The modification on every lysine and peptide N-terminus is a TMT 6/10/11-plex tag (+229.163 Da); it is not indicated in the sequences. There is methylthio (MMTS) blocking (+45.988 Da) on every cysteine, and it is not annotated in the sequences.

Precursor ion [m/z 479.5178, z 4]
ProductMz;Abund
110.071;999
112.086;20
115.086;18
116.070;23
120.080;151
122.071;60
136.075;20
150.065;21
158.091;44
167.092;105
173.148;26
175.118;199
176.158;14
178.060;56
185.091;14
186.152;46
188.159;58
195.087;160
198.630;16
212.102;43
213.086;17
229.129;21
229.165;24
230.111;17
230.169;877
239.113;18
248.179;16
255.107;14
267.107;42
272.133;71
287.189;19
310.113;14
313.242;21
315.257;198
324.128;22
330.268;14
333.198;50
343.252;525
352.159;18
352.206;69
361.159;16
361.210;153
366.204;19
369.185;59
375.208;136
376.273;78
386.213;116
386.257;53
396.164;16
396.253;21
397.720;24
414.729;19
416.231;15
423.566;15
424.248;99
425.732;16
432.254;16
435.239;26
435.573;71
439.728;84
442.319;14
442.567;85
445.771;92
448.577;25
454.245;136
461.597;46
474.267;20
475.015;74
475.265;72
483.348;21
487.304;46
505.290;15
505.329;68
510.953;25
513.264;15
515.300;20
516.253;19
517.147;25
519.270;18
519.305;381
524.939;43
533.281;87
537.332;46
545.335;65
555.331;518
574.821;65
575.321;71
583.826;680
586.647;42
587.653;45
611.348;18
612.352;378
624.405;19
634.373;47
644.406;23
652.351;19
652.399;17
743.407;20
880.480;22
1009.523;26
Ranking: {"LPDGHEFKFPNR": "99%"}
Elemental formula: C83[13C]8H137N21[15N]2O22
Monoisotopic mass: 1914.0518 Da
Intensity explained: 78%
Observed mass: 1914.042 Da
Peak labels: {"immonium H": 110.071, "immonium R-NH3": 112.086, "immonium F": 120.080, "y1-NH3": 158.091, "int GH-CO": 167.092, "y1": 175.118, "int PD-CO": 185.091, "int GH": 195.087, "int PN": 212.102, "int PD": 213.086, "whole tag": 230.169, "int HE-CO": 239.113, "int HE": 267.107, "y2-NH3": 272.133, "int DGH": 310.113, "a1": 315.257, "int GHE": 324.128, "b1": 343.252, "b5-H2O 2+": 366.204, "y3-NH3": 369.185, "b5 2+": 375.208, "y3": 386.213, "y8 3+": 435.239, "b6 2+": 439.728, "y5 2+": 445.771, "y9 3+": 454.245, "b8 3+": 461.597, "prec-H2O 4+": 475.015, "prec-NH3 4+": 475.265, "int FK": 505.329, "b7 2+": 513.264, "y4-NH3": 516.253, "y6 2+": 519.305, "y11 3+": 524.939, "y4": 533.281, "b3": 555.331, "y7-H2O 2+": 574.821, "y7-H2O 2+ 13C": 575.321, "y7 2+": 583.826, "b4": 612.352, "int EFK": 634.373, "y8 2+": 652.351, "int FKF": 652.399}

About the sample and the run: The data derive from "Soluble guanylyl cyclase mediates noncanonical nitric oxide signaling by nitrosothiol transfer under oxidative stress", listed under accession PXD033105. The study covers Mus musculus and Rattus norvegicus. The study asks how soluble guanylyl cyclase (GC1) alpha subunit transfers nitrosothiols to other proteins (transnitrosation) under oxidative stress, including to oxidized thioredoxin 1 and RhoA. Cysteine S-nitrosation targets were identified by TMT-labelled quantitative proteomics with biotin-switch enrichment of modified peptides. The peptides result from digestion with trypsin. The instrument used was Q Exactive HF.